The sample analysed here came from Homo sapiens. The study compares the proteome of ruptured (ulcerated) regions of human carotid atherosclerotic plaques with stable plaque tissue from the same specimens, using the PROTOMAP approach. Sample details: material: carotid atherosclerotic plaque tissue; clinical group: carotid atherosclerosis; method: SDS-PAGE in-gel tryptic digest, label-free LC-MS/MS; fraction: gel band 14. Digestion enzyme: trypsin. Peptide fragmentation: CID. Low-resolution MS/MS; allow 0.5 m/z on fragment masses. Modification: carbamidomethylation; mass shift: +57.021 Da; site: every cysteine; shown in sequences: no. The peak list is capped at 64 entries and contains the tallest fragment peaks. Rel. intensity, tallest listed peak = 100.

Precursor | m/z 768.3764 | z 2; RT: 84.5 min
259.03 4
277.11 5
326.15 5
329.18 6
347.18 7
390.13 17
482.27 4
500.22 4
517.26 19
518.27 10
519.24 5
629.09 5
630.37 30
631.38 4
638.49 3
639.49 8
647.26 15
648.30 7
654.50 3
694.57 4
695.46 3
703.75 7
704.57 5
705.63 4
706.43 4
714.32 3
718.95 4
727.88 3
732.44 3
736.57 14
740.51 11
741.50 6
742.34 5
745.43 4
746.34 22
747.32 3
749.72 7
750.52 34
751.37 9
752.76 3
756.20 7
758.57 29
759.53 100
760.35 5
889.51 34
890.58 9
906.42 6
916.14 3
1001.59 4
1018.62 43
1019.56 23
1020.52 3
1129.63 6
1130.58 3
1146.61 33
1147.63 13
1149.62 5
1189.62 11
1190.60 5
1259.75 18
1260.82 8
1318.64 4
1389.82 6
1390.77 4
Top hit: M[Oxidation]ELQEMQLK[Acetyl]EAK (uncertain, 45%) / M[Oxidation]EIQEMQLK[Acetyl]EAK (uncertain, 45%)
Mass alone cannot separate the I and L versions.
Peaks accounted for, assuming the first: 347.18 y3 +EAK | 517.26 y4 +K[Acetyl] | 630.37 y5 +L | 758.57 y6 +Q | 889.51 y7 +M | 1018.62 y8 +E | 1146.61 y9 +Q | 1259.75 y10 +L | 277.11 b2 +M[Oxidation]E | 390.13 b3 +L | 518.27 b4 +Q | 647.26 b5 +E | 906.42 b7 +MQ | 1189.62 b9 +LK[Acetyl] | 1318.64 b10 +E | 329.18 y3-H2O | 740.51 y6-H2O | 1129.63 y9-NH3 | 259.03 b2-H2O | 759.53 p-H2O^2 | 519.24 b4 iso1 | 631.38 y5 iso1 | 648.30 b5 iso1 | 890.58 y7 iso1 | 1130.58 y9-NH3 iso1 | 1147.63 y9 iso1 | 1190.60 b9 iso1 | 1260.82 y10 iso1